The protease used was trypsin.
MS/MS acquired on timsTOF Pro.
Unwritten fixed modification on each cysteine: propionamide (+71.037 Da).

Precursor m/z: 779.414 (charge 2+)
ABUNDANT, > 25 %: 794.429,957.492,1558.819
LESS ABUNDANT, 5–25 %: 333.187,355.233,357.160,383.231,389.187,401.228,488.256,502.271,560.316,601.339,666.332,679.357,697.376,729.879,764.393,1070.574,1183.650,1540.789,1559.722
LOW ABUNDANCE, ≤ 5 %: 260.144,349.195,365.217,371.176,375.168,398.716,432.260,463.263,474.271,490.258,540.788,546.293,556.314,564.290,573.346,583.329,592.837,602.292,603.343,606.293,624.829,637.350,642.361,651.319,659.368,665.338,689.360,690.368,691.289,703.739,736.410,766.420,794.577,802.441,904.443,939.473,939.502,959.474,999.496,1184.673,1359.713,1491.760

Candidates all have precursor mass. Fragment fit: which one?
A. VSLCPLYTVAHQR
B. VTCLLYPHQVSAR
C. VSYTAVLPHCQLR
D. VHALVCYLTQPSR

Answer B: VTCLLYPHQVSAR. Number of matched b and y ions: 1 for A, 15 for B, 1 for C and 1 for D.

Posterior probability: 0.99
Annotated peaks: 333.187 y3+; 432.260 y4+; 560.316 y5+; 697.376 y6+; 349.195 y6++; 794.429 y7+; 957.492 y8+; 1070.574 y9+; 1183.650 y10+; 679.357 y11++; 729.879 y12++; 375.168 b3+; 488.256 b4+; 601.339 b5+; 764.393 b6+; 939.473 y8-H2O+; 357.160 b3-H2O+; 583.329 b5-H2O+; 573.346 a5+; 736.410 a6+; 371.176 int TCL-H2O; 389.187 int TCL; 502.271 int TCLL; 564.290 int CLLY